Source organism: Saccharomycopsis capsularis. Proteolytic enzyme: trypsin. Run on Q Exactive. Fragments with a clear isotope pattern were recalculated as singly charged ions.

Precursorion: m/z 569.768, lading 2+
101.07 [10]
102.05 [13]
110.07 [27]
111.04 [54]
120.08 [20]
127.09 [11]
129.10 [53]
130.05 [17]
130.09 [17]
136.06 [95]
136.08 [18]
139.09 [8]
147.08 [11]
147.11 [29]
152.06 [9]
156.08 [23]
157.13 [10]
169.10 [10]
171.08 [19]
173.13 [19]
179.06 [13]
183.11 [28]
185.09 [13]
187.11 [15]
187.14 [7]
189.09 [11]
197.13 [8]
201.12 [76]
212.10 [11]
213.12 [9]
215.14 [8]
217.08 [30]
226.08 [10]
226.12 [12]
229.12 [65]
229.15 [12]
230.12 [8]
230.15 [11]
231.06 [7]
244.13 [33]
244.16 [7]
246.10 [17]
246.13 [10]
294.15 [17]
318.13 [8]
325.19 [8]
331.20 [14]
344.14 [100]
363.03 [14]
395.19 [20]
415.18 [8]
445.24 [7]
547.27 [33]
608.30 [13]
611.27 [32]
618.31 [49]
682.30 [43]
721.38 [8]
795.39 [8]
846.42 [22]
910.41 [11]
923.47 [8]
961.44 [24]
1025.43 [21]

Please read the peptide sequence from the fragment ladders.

The precursor at m/z 569.768 with charge 2+ has a neutral mass of 1137.521 Da.

y series | from C-terminus | start H2O + H+ (19.018):
y1 147.11: +128.09 = K
y2 294.15: +147.04 = M(+15.99)
y3 395.19: +101.04 = T
y5 611.27: +216.08 = tentatively D + T, or E + S, order unknown
y6 682.30: +71.03 = A
y7 795.39: +113.09 = L/I
y8 910.41: +115.02 = D
What remains between the final y ion and the whole peptide (MH+)? 228.12 = tentatively D + L/I, or E + V, order unknown

Take a proton (1.007) as the start and read the b series from the N-terminus:
b2 229.12: +228.11 = tentatively D + L/I, or E + V, or M + P, order unknown
b3 344.14: +115.02 = D

Reading, N- to C-terminus: [228.11]DLA[216.08]TM[Oxidation]K (unresolved stretches are given as masses). L = Leu or Ile.

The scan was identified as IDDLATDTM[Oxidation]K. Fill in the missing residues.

The gap of 228.11 is ID, calculated 228.111.
The gap of 216.08 is TD, calculated 216.075.
The peptide's calculated mass is 1137.522 Da.

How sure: confident
Explained peaks: y1-H2O = 129.10 | y1-NH3 = 130.09 | y1 = 147.11 | a2 = 201.12 | b2 = 229.12 | y2-CH4SO = 230.15 | y2 = 294.15 | TDT internal = 318.13 | y3-CH4SO = 331.20 | b3 = 344.14 | y3 = 395.19 | DDLA internal = 415.18 | y5-CH4SO = 547.27 | y5 = 611.27 | y6-CH4SO = 618.31 | y6 = 682.30 | y7 = 795.39 | y8-CH4SO = 846.42 | y8 = 910.41 | y9-CH4SO = 961.44